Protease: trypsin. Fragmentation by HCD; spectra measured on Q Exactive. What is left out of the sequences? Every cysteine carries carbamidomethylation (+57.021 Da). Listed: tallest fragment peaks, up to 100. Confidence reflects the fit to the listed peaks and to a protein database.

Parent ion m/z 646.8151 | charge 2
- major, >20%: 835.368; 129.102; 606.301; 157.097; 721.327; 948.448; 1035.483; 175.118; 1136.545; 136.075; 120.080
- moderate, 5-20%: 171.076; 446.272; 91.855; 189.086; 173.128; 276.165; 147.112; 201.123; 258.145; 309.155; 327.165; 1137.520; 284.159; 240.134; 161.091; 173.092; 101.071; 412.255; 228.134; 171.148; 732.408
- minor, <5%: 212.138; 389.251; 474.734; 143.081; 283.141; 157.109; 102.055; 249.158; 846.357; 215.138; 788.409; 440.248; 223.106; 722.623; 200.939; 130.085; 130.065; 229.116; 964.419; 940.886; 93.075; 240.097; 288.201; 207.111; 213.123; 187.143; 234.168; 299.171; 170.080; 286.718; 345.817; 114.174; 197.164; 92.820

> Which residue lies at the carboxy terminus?
Residue: arginine (R).

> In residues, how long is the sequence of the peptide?
12 residues.

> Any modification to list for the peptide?
No, none to report.

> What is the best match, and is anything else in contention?
GVTSLNDCGLTR
Certainty: 99%

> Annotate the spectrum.
175.118 -> y1, 276.165 -> y2, 389.251 -> y3, 446.272 -> y4, 606.301 -> y5, 721.327 -> y6, 835.368 -> y7, 948.448 -> y8, 474.734 -> y8^2, 1035.483 -> y9, 1136.545 -> y10, 157.097 -> b2, 258.145 -> b3, 157.109 -> y1-18, 240.134 -> b3-18, 327.165 -> b4-18, 440.248 -> b5-18, 129.102 -> a2, 161.091 -> int(TS-28), 171.076 -> int(TS-18), 173.128 -> int(VT-28), 187.143 -> int(LT-28), 189.086 -> int(TS), 201.123 -> int(VT), 215.138 -> int(LT), 228.134 -> int(LN)

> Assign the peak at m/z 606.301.
mz=606.301; ion=y5; description=the last 5 residues (CGLTR), charge 1+

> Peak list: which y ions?
y1, y2, y3, y4, y5, y6, y7, y8, y9 and y10.

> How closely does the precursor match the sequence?
Computed m/z 646.8168, giving -2.6 ppm error.

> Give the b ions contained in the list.
b2 and b3.